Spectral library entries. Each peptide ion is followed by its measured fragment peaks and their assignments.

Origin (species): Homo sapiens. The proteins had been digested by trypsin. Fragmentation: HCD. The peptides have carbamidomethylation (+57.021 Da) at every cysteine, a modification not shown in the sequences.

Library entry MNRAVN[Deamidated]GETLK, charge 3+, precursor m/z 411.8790
mz=101.071 int=10; mz=102.055 int=15 "immonium E"; mz=104.053 int=55 "immonium M"; mz=110.071 int=23; mz=112.087 int=6 "immonium R-NH3";
mz=116.070 int=8; mz=120.081 int=15; mz=126.055 int=9; mz=129.102 int=100 "y1-H2O"; mz=130.086 int=45 "y1-NH3";
mz=136.076 int=56; mz=147.112 int=78 "y1"; mz=158.100 int=11; mz=187.144 int=13; mz=195.113 int=10;
mz=201.599 int=7 "b3 2+"; mz=203.120 int=12; mz=215.139 int=6; mz=223.120 int=18; mz=227.101 int=7;
mz=231.122 int=8; mz=240.137 int=12; mz=260.196 int=11 "y2"; mz=264.141 int=8; mz=270.476 int=8;
mz=272.654 int=28; mz=288.117 int=6 "internal GET"; mz=299.138 int=8; mz=299.182 int=34; mz=302.097 int=7 "internal N[Deamidated]GE";
mz=303.178 int=8; mz=312.191 int=8; mz=316.186 int=6; mz=317.700 int=21; mz=336.681 int=6;
mz=343.233 int=11 "y3-H2O"; mz=361.242 int=12 "y3"; mz=402.191 int=16 "b3"; mz=407.214 int=10; mz=440.285 int=46;
mz=445.239 int=6; mz=453.256 int=10; mz=473.227 int=24 "b4"; mz=479.271 int=36; mz=491.224 int=15;
mz=494.769 int=9 "y9 2+"; mz=497.282 int=16; mz=509.788 int=7; mz=510.279 int=6; mz=536.291 int=6;
mz=537.342 int=41; mz=543.283 int=11 "y10-NH3 2+"; mz=547.308 int=26 "y5"; mz=551.795 int=75 "y10 2+"; mz=554.305 int=14;
mz=556.283 int=17; mz=570.334 int=12; mz=598.330 int=18; mz=634.394 int=26; mz=662.332 int=43 "y6";
mz=663.327 int=8; mz=825.385 int=7; mz=843.390 int=7; mz=956.472 int=8
ID confidence: 0.99

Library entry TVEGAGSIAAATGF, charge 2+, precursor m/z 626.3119
mz=101.071 int=19 "internal GA-CO"; mz=102.055 int=6 "immonium E"; mz=110.071 int=11; mz=120.081 int=72 "immonium F"; mz=129.066 int=7 "internal GA";
mz=129.102 int=22; mz=130.086 int=9; mz=136.076 int=10; mz=143.081 int=9 "internal AA"; mz=145.097 int=11 "internal AT-CO";
mz=147.112 int=11; mz=155.082 int=10 "internal AT-H2O"; mz=159.076 int=28 "internal TG"; mz=159.091 int=12; mz=166.086 int=81 "y1";
mz=173.092 int=14 "internal AT"; mz=173.128 int=100 "a2"; mz=175.119 int=9; mz=177.102 int=25; mz=186.087 int=5 "internal GAG";
mz=187.144 int=6; mz=191.085 int=6; mz=201.123 int=52 "b2"; mz=204.134 int=6; mz=212.103 int=7;
mz=215.139 int=7; mz=219.079 int=10; mz=223.107 int=81 "y2"; mz=229.118 int=6 "internal VE"; mz=233.165 int=5;
mz=242.149 int=6; mz=244.129 int=6 "internal AAT"; mz=254.149 int=7; mz=257.125 int=9; mz=268.165 int=6;
mz=297.155 int=5; mz=298.154 int=7; mz=324.155 int=28 "y3"; mz=330.166 int=6 "b3"; mz=377.179 int=11 "y4-H2O";
mz=379.209 int=6; mz=384.151 int=5; mz=393.704 int=14; mz=429.221 int=6; mz=439.229 int=5;
mz=479.224 int=7; mz=497.234 int=9 "b6-H2O"; mz=508.286 int=5; mz=515.245 int=5 "b6"; mz=519.254 int=6 "y6-H2O";
mz=566.255 int=6; mz=568.273 int=10; mz=584.266 int=7 "b7-H2O"; mz=631.376 int=11; mz=639.307 int=11;
mz=697.349 int=8 "b8-H2O"; mz=750.375 int=5; mz=758.381 int=17; mz=768.387 int=10 "b9-H2O"; mz=786.399 int=12 "b9";
mz=811.389 int=7; mz=829.417 int=9; mz=839.419 int=8 "b10-H2O"; mz=965.513 int=7
ID confidence: 0.99

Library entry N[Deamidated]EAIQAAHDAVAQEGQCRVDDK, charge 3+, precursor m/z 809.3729
mz=101.071 int=12 "immonium Q"; mz=110.071 int=13 "immonium H"; mz=129.102 int=21 "y1-H2O"; mz=130.086 int=10 "y1-NH3"; mz=136.075 int=40;
mz=147.112 int=19 "y1"; mz=199.071 int=9; mz=217.081 int=21 "a2"; mz=244.129 int=14 "y2-H2O"; mz=245.076 int=64 "b2";
mz=249.160 int=25; mz=262.139 int=46 "y2"; mz=316.113 int=100 "b3"; mz=373.198 int=10; mz=373.692 int=10;
mz=401.202 int=15 "a4"; mz=429.193 int=17 "b4"; mz=437.243 int=52; mz=489.227 int=13 "y8 2+"; mz=628.294 int=10 "b6";
mz=653.296 int=11 "y11 2+"; mz=660.963 int=12; mz=666.635 int=8; mz=704.337 int=21 "y19 3+"; mz=704.661 int=13;
mz=728.016 int=17 "y20 3+"; mz=728.346 int=27 "y20 3+ M+1"; mz=738.347 int=9 "y13 2+"; mz=746.355 int=11; mz=747.354 int=15;
mz=777.115 int=13; mz=777.363 int=13; mz=792.366 int=8 "y6"; mz=795.863 int=16 "y14 2+"; mz=803.363 int=12 "precursor-H2O 3+";
mz=804.861 int=12; mz=805.373 int=10; mz=864.391 int=26 "y15 2+"; mz=894.416 int=10; mz=899.903 int=34 "y16 2+";
mz=926.403 int=8; mz=926.895 int=11; mz=935.428 int=54 "y17 2+"; mz=943.117 int=8; mz=974.442 int=9;
mz=977.444 int=26 "y8"; mz=980.121 int=8; mz=980.459 int=19; mz=986.119 int=12; mz=990.461 int=19 "y18-H2O 2+";
mz=990.947 int=60 "y18-NH3 2+"; mz=999.457 int=52 "y18 2+"; mz=1022.449 int=14 "b10"; mz=1056.004 int=19 "y19 2+"; mz=1082.987 int=32 "b20 2+";
mz=1091.504 int=13; mz=1106.498 int=15 "y9"; mz=1121.519 int=12 "b11"; mz=1140.480 int=10; mz=1140.996 int=11;
mz=1180.028 int=19; mz=1180.532 int=53; mz=1305.582 int=16 "y11"; mz=1375.620 int=10
ID confidence: 0.98